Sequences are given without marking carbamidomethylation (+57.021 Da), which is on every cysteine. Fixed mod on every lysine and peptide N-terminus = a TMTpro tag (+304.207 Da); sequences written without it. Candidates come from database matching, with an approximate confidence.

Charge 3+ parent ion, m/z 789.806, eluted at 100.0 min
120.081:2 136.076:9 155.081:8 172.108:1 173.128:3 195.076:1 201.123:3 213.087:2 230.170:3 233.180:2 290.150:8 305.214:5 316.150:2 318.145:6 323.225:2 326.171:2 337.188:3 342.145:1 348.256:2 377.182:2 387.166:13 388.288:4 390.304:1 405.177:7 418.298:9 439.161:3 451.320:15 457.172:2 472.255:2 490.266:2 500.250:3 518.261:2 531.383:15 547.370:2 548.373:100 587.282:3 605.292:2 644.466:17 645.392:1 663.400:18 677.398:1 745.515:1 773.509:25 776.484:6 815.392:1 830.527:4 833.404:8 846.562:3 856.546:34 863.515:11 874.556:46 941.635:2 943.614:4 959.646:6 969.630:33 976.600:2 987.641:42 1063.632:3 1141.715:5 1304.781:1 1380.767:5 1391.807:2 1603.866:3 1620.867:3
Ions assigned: 451.320 y1, 548.373 y2, 663.400 y3, 776.484 y4, 863.515 y5, 976.600 y6, 1063.632 y7, 1380.767 y10, 418.298 b1, 531.383 b2, 644.466 b3, 773.509 b4, 874.556 b5, 987.641 b6, 1141.715 b8, 1304.781 b9, 1391.807 b10, 645.392 y3-H2O, 856.546 b5-H2O, 969.630 b6-H2O, 390.304 a1, 745.515 a4, 846.562 a5, 959.646 a6, 155.081 internal PG, 173.128 internal SL-CO, 201.123 internal SL, 213.087 internal DP, 316.150 internal SLD, 318.145 internal PGY, 326.171 internal LDP, 405.177 internal PGYS, 518.261 internal PGYSL, 605.292 internal PGYSLS, 136.076 immonium Y, 305.214 tag ion
Matches:
- LLLETLPGYSLSLDPK, probability 99%
Mods: only the fixed ones
Molecular formula: C98[13C]14H185N19[15N]4O31
Organism: Rattus norvegicus
Measured neutral mass: 2366.396 Da
Stretches of unproven order: P7-G8

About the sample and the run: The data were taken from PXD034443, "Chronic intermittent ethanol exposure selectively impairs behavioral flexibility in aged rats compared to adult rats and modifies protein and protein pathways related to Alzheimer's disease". Sample origin: Rattus norvegicus. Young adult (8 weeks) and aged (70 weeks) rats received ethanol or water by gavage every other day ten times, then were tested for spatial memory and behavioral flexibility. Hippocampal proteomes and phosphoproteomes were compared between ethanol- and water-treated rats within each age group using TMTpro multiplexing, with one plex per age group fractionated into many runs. Protease for the digest: trypsin. MS/MS acquired on Q Exactive HF.